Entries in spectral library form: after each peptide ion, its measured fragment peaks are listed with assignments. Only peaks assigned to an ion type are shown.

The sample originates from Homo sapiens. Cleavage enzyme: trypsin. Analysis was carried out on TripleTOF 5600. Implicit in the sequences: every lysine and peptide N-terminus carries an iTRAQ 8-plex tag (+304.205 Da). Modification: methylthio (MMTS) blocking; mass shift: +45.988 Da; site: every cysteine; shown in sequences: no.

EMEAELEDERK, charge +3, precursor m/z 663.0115
305.2147	30	cleaved tag
368.7309	53	y3++
426.2470	16	y4++
434.2517	34	b1
451.3211	52	y1
694.3423	21	b3
765.3720	31	b4
1251.5880	37	b8
1987.0312	100	parent
Certainty: firm